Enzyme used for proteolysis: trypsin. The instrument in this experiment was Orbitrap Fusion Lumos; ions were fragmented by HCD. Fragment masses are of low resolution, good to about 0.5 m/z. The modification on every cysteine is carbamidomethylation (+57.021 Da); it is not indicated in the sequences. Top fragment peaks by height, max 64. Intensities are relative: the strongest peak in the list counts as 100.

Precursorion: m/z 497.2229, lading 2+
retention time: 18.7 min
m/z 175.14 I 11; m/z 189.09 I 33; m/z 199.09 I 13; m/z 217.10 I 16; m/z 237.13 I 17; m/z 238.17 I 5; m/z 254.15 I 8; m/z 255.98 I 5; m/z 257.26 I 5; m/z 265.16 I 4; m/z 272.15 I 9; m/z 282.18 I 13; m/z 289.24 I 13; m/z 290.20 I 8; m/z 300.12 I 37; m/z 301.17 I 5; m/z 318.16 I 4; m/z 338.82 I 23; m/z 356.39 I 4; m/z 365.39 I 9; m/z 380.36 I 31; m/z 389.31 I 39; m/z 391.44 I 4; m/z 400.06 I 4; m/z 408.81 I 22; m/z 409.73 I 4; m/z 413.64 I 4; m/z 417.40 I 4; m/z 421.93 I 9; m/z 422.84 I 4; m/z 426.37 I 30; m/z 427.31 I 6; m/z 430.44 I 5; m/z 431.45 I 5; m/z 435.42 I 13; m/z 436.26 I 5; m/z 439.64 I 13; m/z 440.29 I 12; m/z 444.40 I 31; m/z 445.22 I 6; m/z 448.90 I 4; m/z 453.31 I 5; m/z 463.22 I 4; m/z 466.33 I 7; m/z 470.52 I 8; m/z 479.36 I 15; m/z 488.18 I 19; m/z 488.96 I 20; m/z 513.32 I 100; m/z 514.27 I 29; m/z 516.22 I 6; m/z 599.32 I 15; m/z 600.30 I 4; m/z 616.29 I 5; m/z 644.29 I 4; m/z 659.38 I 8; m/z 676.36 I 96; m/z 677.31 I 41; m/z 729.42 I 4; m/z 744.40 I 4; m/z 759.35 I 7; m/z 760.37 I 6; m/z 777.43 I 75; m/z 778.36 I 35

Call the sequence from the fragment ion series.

At charge 2+, a precursor m/z of 497.2229 gives a neutral mass of 992.431 Da.

y ladder from the C-terminus, baseline water + proton = 19.018:
y1 175.14: +156.12 = R
y2 289.24: +114.10 = N
y3 426.37: +137.13 = H
y4 513.32: +86.95 = S
y5 676.36: +163.04 = Y
y6 777.43: +101.07 = T
Last y -> MH+ (whole peptide): 216.01 = perhaps D + T, or E + S (order unknown)

b ladder as read from the N-terminus, with a proton (1.007) as the base:
b2 217.10: +216.09 = perhaps D + T, or E + S (order unknown)
b3 318.16: +101.06 = T

Partial sequence: [gap 216.09]TYSHNR.

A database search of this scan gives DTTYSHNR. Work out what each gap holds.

DT accounts for the 216.09 gap (calc. 216.075).
The peptide's calculated mass is 992.431 Da.

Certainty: 0.99
What each peak is: [(175.14, "y1"), (189.09, "a2"), (199.09, "b2-H2O"), (217.10, "b2"), (257.26, "y4(2+)"), (272.15, "y2-NH3"), (289.24, "y2"), (300.12, "b3-H2O"), (318.16, "b3"), (338.82, "y5(2+)"), (389.31, "y6(2+)"), (426.37, "y3"), (427.31, "y3 isotope"), (463.22, "b4-H2O"), (488.18, "prec-H2O(2+)"), (513.32, "y4"), (514.27, "y4 isotope"), (659.38, "y5-NH3"), (676.36, "y5"), (677.31, "y5 isotope"), (759.35, "y6-H2O"), (777.43, "y6"), (778.36, "y6 isotope")]